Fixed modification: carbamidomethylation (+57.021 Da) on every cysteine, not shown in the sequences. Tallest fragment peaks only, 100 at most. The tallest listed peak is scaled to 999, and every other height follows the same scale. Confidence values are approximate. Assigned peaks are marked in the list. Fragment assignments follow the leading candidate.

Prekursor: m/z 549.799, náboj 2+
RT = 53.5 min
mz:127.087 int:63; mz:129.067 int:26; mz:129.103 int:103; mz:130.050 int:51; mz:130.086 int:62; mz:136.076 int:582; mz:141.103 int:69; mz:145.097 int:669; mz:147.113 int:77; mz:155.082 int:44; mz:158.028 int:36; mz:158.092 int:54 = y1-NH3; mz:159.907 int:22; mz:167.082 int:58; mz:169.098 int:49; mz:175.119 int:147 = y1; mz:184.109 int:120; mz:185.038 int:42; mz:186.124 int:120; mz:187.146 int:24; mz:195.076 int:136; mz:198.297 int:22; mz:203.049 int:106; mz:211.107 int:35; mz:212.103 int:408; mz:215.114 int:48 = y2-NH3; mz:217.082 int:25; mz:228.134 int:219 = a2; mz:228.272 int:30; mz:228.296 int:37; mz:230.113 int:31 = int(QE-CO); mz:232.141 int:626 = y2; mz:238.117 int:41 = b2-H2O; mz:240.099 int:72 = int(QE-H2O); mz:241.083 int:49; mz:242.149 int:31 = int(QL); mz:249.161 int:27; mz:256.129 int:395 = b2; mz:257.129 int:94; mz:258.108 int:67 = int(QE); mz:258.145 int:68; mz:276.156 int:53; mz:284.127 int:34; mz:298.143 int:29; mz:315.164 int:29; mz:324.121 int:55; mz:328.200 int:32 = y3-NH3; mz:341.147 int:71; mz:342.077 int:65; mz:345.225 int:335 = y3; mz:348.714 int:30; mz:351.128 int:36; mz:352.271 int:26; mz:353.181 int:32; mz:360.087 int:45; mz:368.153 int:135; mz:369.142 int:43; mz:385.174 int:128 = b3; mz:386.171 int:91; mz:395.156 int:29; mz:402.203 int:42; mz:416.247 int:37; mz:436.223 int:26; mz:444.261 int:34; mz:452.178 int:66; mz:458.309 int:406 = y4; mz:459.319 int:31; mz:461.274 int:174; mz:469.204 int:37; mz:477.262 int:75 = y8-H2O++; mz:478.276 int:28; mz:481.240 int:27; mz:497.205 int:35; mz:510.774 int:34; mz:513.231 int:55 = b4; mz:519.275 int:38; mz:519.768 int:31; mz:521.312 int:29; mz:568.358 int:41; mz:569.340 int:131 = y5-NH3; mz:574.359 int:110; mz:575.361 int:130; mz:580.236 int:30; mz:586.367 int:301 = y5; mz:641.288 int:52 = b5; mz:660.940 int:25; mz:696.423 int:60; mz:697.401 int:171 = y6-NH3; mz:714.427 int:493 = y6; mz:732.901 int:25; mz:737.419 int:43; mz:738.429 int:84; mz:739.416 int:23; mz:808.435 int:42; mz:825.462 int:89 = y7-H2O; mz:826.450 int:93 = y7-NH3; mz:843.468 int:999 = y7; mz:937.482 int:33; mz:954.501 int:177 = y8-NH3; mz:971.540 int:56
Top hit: (+26)-TQEQQLIGR (0.90)
Theoretical neutral mass: 1097.5829 Da
Share of listed intensity explained: 49%
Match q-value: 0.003

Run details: The origin of the sample is Bombyx mori. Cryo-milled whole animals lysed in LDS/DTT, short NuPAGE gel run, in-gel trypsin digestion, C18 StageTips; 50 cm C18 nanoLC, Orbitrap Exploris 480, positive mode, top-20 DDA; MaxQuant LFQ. Recorded for this sample: material: whole animal; time: egg, freshly laid (white); stage: egg. Proteins were digested with trypsin. Instrument: Orbitrap Exploris 480 (fragmentation by HCD).